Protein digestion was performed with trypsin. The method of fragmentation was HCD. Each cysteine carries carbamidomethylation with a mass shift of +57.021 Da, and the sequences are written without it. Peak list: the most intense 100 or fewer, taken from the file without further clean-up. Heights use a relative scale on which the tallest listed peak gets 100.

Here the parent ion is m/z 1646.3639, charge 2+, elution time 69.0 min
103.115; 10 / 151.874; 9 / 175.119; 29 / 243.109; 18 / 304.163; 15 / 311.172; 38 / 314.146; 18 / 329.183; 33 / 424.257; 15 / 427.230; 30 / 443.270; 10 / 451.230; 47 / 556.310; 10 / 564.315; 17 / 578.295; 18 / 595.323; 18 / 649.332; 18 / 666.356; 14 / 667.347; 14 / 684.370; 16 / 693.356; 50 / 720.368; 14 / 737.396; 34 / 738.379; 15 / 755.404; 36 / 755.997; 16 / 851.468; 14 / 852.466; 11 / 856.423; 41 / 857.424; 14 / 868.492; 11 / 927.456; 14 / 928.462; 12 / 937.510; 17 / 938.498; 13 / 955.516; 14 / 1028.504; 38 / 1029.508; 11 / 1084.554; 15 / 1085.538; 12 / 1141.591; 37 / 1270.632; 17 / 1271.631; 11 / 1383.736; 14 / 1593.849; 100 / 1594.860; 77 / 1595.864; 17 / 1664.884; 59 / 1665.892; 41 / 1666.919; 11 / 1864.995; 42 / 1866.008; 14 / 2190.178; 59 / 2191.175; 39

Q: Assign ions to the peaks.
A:
175.119 y1
243.109 int(NQ)
304.163 y2
311.172 b4-18
314.146 int(NQA)
329.183 b4
424.257 b5-18
427.230 int(INQA)
451.230 y3
556.310 b6
564.315 y4
666.356 b7-18
667.347 b7-17
684.370 b7
693.356 y5
737.396 b8-18
738.379 b8-17
755.404 b8
851.468 b9-17
852.466 b9-17 iso1
856.423 y6
857.424 y6 iso1
868.492 b9
927.456 y7
928.462 y7 iso1
937.510 b10-18
938.498 b10-17
955.516 b10
1028.504 y8
1029.508 y8 iso1
1084.554 b11-18
1085.538 b11-17
1141.591 y9
1270.632 y10
1271.631 y10 iso1
1383.736 y11
1593.849 y13
1594.860 y13 iso1
1595.864 y13 iso2
1664.884 y14
1665.892 y14 iso1
1864.995 y16
1866.008 y16 iso1
2190.178 y19
2191.175 y19 iso1

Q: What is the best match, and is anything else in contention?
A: AASVINQALSM(ox)PEVSIAPLLELTAYEIFER
Assignment confidence: 99%